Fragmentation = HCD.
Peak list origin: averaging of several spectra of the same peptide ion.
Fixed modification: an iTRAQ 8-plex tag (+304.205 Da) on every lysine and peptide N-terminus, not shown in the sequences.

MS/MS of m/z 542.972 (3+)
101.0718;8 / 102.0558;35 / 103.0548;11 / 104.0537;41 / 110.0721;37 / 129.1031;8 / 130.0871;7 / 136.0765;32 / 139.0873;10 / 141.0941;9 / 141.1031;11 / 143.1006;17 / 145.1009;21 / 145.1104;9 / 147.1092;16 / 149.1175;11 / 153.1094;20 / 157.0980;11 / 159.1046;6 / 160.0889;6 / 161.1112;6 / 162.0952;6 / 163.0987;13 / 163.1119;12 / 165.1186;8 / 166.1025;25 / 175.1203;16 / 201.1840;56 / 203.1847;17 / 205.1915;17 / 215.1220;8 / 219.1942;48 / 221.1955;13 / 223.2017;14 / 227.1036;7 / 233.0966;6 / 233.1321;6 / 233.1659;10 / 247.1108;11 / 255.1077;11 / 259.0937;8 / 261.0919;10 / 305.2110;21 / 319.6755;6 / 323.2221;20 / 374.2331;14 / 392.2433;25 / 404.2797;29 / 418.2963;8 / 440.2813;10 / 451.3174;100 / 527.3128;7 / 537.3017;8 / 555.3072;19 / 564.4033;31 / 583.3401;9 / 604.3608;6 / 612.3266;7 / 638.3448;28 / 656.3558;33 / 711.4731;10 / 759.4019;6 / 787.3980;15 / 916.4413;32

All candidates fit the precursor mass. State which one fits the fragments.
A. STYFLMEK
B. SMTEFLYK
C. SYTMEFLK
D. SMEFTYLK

Option C: SYTMEFLK. Ion matches (b and y): 3 for A, 2 for B, 8 for C and 3 for D.

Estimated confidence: 99%
Labelled peaks: y1 451.3174 | y2 564.4033 | y3 711.4731 | b1 392.2433 | b2 555.3072 | b3 656.3558 | b4 787.3980 | b5 916.4413 | b3-H2O 638.3448 | a2 527.3128 | a4 759.4019 | p-NH3+++ 537.3017 | imm E 102.0558 | imm M 104.0537 | imm Y 136.0765 | intact tag 305.2110